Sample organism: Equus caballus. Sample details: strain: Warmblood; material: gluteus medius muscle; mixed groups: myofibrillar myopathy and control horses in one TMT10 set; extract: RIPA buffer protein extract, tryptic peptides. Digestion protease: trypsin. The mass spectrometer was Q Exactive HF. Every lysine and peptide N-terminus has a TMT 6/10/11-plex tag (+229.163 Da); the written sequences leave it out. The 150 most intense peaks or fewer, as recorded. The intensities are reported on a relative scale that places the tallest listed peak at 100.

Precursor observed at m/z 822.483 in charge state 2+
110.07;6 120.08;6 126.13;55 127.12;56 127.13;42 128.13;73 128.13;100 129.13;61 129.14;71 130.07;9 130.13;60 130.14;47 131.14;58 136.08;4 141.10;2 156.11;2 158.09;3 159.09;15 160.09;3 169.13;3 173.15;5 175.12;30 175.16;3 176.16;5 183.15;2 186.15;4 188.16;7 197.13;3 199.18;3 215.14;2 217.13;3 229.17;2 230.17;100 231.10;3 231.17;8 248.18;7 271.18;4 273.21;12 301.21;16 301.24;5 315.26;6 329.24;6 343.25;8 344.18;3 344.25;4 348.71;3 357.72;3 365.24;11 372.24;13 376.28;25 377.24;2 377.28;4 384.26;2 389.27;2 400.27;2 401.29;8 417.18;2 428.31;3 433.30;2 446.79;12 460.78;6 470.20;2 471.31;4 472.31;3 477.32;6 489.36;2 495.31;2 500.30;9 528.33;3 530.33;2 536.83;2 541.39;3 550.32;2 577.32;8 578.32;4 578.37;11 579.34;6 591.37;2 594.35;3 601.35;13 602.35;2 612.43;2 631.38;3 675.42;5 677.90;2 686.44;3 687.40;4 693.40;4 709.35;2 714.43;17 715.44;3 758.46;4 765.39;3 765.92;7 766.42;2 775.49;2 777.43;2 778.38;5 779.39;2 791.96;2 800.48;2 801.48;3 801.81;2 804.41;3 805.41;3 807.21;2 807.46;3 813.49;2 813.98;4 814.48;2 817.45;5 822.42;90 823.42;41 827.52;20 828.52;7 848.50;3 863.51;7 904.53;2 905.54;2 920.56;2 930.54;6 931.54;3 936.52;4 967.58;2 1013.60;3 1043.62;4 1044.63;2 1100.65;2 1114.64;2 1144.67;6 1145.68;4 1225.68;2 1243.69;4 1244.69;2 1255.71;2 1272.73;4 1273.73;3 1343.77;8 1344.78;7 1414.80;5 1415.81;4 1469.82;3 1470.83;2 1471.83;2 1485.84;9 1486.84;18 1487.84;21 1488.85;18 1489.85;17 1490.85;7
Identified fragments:
175.12 y1 +R
401.29 y3 +LI
530.33 y4 +E
631.38 y5 +T
817.45 y6 +W
930.54 y7 +L
1043.62 y8 +L
1144.67 y9 +T
1272.73 y10 +Q
1343.77 y11 +A
301.21 b1 +A
372.24 b2 +A
500.30 b3 +Q
601.35 b4 +T
714.43 b5 +L
827.52 b6 +L
1013.60 b7 +W
1114.64 b8 +T
1243.69 b9 +E
158.09 y1-17
271.18 y2-17
384.26 y3-17
1255.71 y10-17
1225.68 b9-18
273.21 a1
344.25 a2
472.31 a3
686.44 a5
813.98 prec-17(2+)
344.18 int TEL
417.18 int WTE
159.09 immonium W
230.17 tag ion
126.13 reporter
127.12 reporter
127.13 reporter
128.13 reporter
128.13 reporter
129.13 reporter
129.14 reporter
130.13 reporter
130.14 reporter
131.14 reporter
160.09 immonium W M+1
231.17 tag ion M+1
602.35 b4 M+1
715.44 b5 M+1
814.48 prec-17(2+) M+1
828.52 b6 M+1
931.54 y7 M+1
1044.63 y8 M+1
1145.68 y9 M+1
1244.69 b9 M+1
1273.73 y10 M+1
1344.78 y11 M+1
Best match: AAQTLLWTELIR
Match probability: 99%
Mods: only the fixed ones
Monoisotopic mass: 1642.9609 Da
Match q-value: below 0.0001
Precursor neutral mass: 1642.951 Da